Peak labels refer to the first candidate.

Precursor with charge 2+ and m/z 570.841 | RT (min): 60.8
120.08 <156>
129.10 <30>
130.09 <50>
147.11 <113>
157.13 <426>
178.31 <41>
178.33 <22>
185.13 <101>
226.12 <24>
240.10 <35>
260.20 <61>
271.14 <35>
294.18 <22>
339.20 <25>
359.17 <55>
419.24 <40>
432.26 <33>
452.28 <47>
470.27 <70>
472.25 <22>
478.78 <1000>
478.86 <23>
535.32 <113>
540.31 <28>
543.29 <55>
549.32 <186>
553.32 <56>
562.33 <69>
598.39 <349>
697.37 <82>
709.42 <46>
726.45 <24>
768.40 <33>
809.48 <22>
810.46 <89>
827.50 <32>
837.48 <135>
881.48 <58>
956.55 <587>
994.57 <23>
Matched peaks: 120.08 is immonium F, 129.10 is y1-H2O, 130.09 is y1-NH3, 147.11 is y1, 157.13 is a2, 185.13 is b2, 226.12 is internal QP, 260.20 is y2, 339.20 is internal PAGI, 359.17 is internal FT[-18.0106]Q, 452.28 is internal PAGII, 470.27 is y9-NH3 2+, 478.78 is y9 2+, 535.32 is y10 2+, 543.29 is b5, 562.33 is prec-NH3 2+, 598.39 is y6, 709.42 is y7-NH3, 726.45 is y7, 768.40 is b8, 809.48 is y8, 881.48 is b9, 956.55 is y9, 994.57 is b10
Top hit: AIFT[-18.0106]QPAGIIK (more likely than not, 65%)
Observed mass: 1139.667 Da

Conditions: Species listed for the study: Yarrowia lipolytica and Rhodotorula toruloides. Experimental condition: strain: IFO0880; material: cells; method: label-free data-dependent acquisition, Orbitrap Fusion Lumos. Protein digestion was performed with trypsin. The peptide ions were fragmented by HCD.